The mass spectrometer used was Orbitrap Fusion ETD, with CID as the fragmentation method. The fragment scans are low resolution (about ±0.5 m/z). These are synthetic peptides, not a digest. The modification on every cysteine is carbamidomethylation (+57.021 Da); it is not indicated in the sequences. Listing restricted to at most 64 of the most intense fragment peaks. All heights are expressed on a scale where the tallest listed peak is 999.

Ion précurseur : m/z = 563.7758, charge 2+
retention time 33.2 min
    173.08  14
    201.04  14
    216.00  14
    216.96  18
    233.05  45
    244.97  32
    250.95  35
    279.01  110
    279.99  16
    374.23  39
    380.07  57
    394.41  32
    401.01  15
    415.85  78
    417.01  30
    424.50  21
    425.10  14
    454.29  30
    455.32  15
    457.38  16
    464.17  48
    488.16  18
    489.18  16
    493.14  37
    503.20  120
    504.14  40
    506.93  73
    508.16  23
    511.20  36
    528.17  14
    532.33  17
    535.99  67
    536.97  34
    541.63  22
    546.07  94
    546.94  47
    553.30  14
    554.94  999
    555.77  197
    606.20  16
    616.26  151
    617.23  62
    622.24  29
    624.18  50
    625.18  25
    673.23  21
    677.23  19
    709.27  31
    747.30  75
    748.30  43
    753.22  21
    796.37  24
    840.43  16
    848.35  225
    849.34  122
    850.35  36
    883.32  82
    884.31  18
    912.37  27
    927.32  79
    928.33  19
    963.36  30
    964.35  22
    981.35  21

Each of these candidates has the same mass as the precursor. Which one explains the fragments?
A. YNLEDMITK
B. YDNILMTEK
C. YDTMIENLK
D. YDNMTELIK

Answer: C, YDTMIENLK.

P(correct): 0.99
Labelled peaks: 250.95 a2; 279.01 b2; 380.07 b3; 493.14 b4-H2O; 503.20 y4; 504.14 y4 iso1; 511.20 b4; 554.94 parent-H2O++; 606.20 b5-H2O; 616.26 y5; 617.23 y5 iso1; 624.18 b5; 625.18 b5 iso1; 747.30 y6; 748.30 y6 iso1; 753.22 b6; 848.35 y7; 849.34 y7 iso1